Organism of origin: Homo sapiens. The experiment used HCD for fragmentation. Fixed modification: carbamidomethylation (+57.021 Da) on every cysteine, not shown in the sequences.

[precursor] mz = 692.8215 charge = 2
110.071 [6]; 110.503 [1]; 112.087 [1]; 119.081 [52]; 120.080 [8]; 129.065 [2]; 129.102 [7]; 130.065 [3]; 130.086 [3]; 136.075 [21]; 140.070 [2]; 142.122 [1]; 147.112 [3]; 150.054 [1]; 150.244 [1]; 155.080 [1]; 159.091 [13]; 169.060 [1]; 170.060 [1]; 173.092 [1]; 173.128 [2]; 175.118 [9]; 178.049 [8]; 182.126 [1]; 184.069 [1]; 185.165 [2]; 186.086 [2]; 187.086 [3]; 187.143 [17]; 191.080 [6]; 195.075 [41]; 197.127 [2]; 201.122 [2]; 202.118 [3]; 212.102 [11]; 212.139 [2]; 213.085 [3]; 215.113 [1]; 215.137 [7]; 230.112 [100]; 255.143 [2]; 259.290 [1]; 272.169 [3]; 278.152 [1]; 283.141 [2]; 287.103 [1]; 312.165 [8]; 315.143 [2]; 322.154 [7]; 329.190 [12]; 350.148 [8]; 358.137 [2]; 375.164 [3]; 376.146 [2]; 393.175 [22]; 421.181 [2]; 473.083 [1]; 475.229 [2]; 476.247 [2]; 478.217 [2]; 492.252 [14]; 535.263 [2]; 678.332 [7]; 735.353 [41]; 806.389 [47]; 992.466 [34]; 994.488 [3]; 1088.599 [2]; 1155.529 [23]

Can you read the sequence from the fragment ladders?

The precursor ion at m/z 692.8215 carries charge 2+, so its neutral mass is 1383.628 Da.

In the y series, reading runs from the C-terminus and begins at water plus a proton (19.018):
y1 175.118: +156.100 = R
y2 272.169: +97.051 = P
y3 329.190: +57.021 = G
y4 492.252: +163.062 = Y
y5 678.332: +186.080 = W
y6 735.353: +57.021 = G
y7 806.389: +71.036 = A
y8 992.466: +186.077 = W
y9 1155.529: +163.063 = Y
From the last y ion to the intact peptide (MH+): 229.11 = a gap consistent with Q + T

b series | from N-terminus | start H+ (1.007):
b2 230.112: +229.105 = a gap consistent with Q + T
b3 393.175: +163.063 = Y

These singly charged ions give only part of the sequence: <gap 229.105>YWAGWYGPR.

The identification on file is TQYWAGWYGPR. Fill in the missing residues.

TQ weighs 229.106, for the gap of 229.105.
Whole peptide: calculated 1383.636 Da, measured 1383.628.

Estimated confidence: very strong
Annotated peaks: 112.087 is immonium R-NH3; 129.065 is internal AG; 136.075 is immonium Y; 155.080 is internal GP; 159.091 is immonium W; 175.118 is y1+; 202.118 is a2+; 212.102 is b2-H2O+; 213.085 is b2-NH3+; 230.112 is b2+; 255.143 is y2-NH3+; 272.169 is y2+; 312.165 is y3-NH3+; 315.143 is internal WAG; 322.154 is internal YW-CO; 329.190 is y3+; 350.148 is internal YW; 375.164 is b3-H2O+; 376.146 is b3-NH3+; 393.175 is b3+; 421.181 is internal YWA; 475.229 is y4-NH3+; 492.252 is y4+; 678.332 is y5+; 735.353 is y6+; 806.389 is y7+; 992.466 is y8+; 1155.529 is y9+